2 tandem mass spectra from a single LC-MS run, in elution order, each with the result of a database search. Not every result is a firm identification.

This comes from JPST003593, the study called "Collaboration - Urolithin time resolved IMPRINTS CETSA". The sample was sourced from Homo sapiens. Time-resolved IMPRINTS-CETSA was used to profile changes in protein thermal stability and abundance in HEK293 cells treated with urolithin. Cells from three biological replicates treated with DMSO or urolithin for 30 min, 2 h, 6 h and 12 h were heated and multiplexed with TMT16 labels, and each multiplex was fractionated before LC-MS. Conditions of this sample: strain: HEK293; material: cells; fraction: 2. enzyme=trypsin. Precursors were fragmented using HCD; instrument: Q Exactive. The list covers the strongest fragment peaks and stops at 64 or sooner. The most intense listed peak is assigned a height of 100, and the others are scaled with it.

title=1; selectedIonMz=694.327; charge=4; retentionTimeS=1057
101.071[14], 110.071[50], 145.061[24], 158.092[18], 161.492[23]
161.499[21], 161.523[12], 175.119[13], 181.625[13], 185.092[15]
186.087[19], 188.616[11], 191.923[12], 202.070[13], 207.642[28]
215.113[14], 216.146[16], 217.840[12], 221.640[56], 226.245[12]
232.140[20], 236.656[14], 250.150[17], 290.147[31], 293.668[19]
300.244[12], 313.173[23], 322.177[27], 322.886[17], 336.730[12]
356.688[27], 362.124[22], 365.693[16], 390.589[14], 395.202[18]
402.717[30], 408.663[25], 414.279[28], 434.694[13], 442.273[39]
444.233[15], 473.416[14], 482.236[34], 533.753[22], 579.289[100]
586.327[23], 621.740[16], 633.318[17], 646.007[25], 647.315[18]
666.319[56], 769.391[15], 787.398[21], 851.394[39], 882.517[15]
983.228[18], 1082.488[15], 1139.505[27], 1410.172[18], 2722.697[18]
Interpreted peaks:
175.119	y1
232.140	y2
395.202	y3
482.236	y4
579.289	y5
290.147	y5^2+
666.319	y6
851.394	y8
1082.488	y11
1139.505	y12
442.273	b1
221.640	b1^2+
250.150	b2^2+
586.327	b3
293.668	b3^2+
322.177	b4^2+
365.693	b5^2+
787.398	b6
647.315	b11^2+
158.092	y1-NH3
215.113	y2-NH3
313.173	b4-H2O^2+
356.688	b5-H2O^2+
769.391	b6-H2O
414.279	a1
145.061	GS internal
185.092	SP internal
186.087	GQ internal
101.071	imm Q
110.071	imm H
Proposed peptide: [TMTpro]-HGSGSGQSPGHGQ[Deamidated]RGSGSGQSPSYGR
Est. probability: 0.80
Next best: [TMTpro]-HGSGSGQ[Deamidated]SPGHGQRGSGSGQSPSYGR (0.05); none of these (0.15)

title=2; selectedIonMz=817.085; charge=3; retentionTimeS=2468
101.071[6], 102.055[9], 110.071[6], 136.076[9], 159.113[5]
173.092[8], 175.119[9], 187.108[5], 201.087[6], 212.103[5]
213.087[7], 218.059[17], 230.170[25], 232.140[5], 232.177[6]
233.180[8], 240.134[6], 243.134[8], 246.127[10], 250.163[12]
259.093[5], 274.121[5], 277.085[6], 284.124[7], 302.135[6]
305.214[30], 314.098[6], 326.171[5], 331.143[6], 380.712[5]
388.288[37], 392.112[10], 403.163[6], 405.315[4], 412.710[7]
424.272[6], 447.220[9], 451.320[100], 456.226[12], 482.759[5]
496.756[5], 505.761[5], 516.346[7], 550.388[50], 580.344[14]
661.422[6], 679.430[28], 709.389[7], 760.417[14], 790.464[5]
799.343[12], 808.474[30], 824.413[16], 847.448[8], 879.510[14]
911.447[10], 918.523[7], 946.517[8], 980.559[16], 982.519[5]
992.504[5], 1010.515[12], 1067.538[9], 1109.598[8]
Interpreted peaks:
451.320	y1
550.388	y2
679.430	y3
808.474	y4
879.510	y5
980.559	y6
1109.598	y7
580.344	b2
709.389	b3
824.413	b4
412.710	b4^2+
911.447	b5
456.226	b5^2+
1010.515	b6
505.761	b6^2+
1067.538	b7
661.422	y3-H2O
790.464	y4-H2O
516.346	b2-CH4SO
760.417	b4-CH4SO
847.448	b5-CH4SO
447.220	b5-H2O^2+
946.517	b6-CH4SO
992.504	b6-H2O
496.756	b6-H2O^2+
405.315	a1
982.519	a6
159.113	SV-CO internal
173.092	TA internal
187.108	SV internal
201.087	AE internal
218.059	GC[Carbamidomethyl] internal
243.134	LE internal
246.127	C[Carbamidomethyl]L-CO internal
259.093	EE internal
274.121	C[Carbamidomethyl]L internal
277.085	M[Oxidation]E internal
284.124	DSV-H2O internal
302.135	DSV internal
331.143	GC[Carbamidomethyl]L internal
392.112	M[Oxidation]ED internal
403.163	C[Carbamidomethyl]LE internal
102.055	imm E
305.214	whole tag
Proposed peptide: K[TMTpro]M[Oxidation]EDSVGC[Carbamidomethyl]LETAEEVK[TMTpro]
Est. probability: 0.95
Chemical formula: C90[13C]14H175N21[15N]4O37S2 | Intensity explained: 75% | Cleavages seen: 13 of 15 | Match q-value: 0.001